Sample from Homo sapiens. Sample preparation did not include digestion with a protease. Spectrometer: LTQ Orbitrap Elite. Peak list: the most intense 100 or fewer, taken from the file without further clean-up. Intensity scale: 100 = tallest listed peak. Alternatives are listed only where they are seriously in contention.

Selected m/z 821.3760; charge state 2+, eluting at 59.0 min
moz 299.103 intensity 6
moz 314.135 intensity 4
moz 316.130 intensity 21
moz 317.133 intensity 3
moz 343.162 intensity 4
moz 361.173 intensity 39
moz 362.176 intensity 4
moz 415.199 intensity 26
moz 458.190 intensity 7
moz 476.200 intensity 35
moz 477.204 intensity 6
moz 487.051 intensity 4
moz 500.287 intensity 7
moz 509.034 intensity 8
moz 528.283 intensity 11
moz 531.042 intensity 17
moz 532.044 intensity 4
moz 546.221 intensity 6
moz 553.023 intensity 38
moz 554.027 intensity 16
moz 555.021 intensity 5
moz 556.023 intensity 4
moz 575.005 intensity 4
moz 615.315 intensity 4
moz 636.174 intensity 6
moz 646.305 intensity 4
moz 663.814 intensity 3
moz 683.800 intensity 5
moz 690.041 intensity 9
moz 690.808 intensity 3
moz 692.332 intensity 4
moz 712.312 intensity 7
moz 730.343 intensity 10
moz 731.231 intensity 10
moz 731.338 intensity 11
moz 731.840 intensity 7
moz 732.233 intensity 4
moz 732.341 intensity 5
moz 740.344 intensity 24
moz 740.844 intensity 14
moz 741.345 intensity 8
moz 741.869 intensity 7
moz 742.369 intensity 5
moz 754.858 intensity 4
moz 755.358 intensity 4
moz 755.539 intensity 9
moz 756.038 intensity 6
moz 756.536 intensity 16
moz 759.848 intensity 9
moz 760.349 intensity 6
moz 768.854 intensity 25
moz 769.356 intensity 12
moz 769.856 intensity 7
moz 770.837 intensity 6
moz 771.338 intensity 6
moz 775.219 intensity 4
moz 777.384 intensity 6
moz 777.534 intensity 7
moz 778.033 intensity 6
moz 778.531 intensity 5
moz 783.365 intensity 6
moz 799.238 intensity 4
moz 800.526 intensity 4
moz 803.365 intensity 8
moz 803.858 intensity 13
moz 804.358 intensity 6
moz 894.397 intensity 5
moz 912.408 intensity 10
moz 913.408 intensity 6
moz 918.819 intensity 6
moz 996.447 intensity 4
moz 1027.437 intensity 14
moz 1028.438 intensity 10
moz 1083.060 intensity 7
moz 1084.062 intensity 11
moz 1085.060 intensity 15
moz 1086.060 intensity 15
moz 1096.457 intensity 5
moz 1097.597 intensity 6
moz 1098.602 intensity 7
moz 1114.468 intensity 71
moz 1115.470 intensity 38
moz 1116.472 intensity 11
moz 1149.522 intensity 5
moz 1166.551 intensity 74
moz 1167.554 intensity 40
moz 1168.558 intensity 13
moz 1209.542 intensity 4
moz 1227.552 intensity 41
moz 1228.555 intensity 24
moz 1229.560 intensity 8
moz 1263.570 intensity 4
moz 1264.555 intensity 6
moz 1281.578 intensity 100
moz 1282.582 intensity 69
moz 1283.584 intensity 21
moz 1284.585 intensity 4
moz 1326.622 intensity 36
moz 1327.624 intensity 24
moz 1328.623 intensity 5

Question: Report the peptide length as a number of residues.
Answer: 15 residues.

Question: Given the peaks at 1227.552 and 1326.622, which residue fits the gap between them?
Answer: That is a gap of 99.070, so it matches valine (V) (residue mass 99.068).

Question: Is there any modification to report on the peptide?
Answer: No modification to report.

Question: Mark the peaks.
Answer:
mz,ion
361.173,y4
476.200,y5 +D
646.305,y7 +GI
783.365,y8 +H
912.408,y9 +E
1027.437,y10 +D
1114.468,y11 +S
1227.552,y12 +I
1326.622,y13 +V
663.814,y13²⁺
316.130,b2 +WE
415.199,b3 +V
528.283,b4 +I
615.315,b5 +S
730.343,b6 +D
996.447,b8 +EH
1166.551,b10 +GI
1281.578,b11 +D
740.344,b13²⁺ +PT
768.854,b14²⁺ +G
343.162,y4-H2O
458.190,y5-H2O
894.397,y9-H2O
1096.457,y11-H2O
1209.542,y12-H2O
1263.570,b11-H2O
731.338,b13-H2O²⁺
759.848,b14-H2O²⁺
500.287,a4
314.135,int DPT
317.133,b2+i
362.176,y4+i
477.204,y5+i
731.840,b13-H2O²⁺+i
732.341,b13-H2O²⁺+2i
740.844,b13²⁺+i
741.345,b13²⁺+2i
760.349,b14-H2O²⁺+i
769.356,b14²⁺+i
769.856,b14²⁺+2i
913.408,y9+i
1028.438,y10+i
1115.470,y11+i
1116.472,y11+2i
1167.554,b10+i
1168.558,b10+2i
1228.555,y12+i
1229.560,y12+2i
1282.582,b11+i
1283.584,b11+2i
1284.585,b11+3i
1327.624,y13+i
1328.623,y13+2i

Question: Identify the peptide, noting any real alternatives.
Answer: WEVISDEHGIDPTGS
Confidence: confident

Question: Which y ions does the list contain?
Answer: y4, y5, y7, y8, y9, y10, y11, y12 and y13.

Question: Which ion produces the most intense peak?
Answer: The peak at m/z 1281.578 is assigned to b11, which represents the first 11 residues (WEVISDEHGID), charge 1+.

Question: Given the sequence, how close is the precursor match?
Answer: The calculated m/z comes out at 821.3732, for an error of +3.4 ppm.